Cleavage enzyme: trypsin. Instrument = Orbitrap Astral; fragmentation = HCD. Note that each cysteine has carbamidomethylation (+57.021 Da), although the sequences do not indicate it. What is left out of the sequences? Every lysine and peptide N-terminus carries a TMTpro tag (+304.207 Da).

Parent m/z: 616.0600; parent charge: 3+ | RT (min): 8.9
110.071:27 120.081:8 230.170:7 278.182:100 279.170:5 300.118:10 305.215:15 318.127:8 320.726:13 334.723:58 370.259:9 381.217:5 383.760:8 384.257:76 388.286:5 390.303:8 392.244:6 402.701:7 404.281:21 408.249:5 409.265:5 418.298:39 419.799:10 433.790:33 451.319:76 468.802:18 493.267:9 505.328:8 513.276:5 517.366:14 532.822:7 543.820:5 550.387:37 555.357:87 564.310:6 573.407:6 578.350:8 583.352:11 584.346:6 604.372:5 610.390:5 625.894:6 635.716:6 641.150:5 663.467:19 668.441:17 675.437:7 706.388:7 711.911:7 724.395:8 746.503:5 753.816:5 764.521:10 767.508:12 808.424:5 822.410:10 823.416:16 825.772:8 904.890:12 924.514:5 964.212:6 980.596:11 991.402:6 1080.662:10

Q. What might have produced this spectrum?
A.
#1 LHIVVSETLVK | 0.99

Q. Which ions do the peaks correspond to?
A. 451.319 [y1], 550.387 [y2], 663.467 [y3], 764.521 [y4], 980.596 [y6], 418.298 [b1], 555.357 [b2], 278.182 [b2++], 668.441 [b3], 334.723 [b3++], 767.508 [b4], 384.257 [b4++], 433.790 [b5++], 746.503 [y4-H2O], 532.822 [b7-H2O++], 583.352 [b8-H2O++], 390.303 [a1], 610.390 [precursor-NH3+++], 300.118 [int SET-H2O], 318.127 [int SET], 110.071 [Imm-H], 305.215 [whole tag]

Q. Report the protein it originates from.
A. Collagen alpha-1(XIV) chain (COL14A1, Q05707), residues 1360 to 1370.

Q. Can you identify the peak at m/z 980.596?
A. The ion y6 gives the peak at m/z 980.596; it corresponds to the last 6 residues (SETLVK), charge 1+.

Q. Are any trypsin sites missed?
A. None present.

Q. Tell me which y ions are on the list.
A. y1, y2, y3, y4 and y6.